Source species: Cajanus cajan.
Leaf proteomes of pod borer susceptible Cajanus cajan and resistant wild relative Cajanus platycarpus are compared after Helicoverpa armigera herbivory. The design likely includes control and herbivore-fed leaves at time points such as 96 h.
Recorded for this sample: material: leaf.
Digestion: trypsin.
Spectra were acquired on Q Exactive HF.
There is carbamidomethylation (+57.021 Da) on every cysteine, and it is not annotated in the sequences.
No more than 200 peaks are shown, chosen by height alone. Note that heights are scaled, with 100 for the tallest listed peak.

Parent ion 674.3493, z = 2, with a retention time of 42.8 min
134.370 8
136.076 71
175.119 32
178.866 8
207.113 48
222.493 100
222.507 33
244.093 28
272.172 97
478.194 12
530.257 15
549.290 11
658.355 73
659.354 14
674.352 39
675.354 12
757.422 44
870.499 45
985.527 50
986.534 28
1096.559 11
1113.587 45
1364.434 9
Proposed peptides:
* AYQDLVKEEPR (very high)
PTMs: none; Molecular formula: C59H94N16O20; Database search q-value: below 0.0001; Protein's organism: Cajanus cajan
Labelled peaks: 136.076 [immonium Y], 175.119 [y1], 207.113 [a2], 244.093 [int QD], 272.172 [y2], 478.194 [b4], 530.257 [y4], 658.355 [y5], 659.354 [y5+i], 674.352 [prec^2], 757.422 [y6], 870.499 [y7], 985.527 [y8], 986.534 [y8+i], 1096.559 [y9-17], 1113.587 [y9]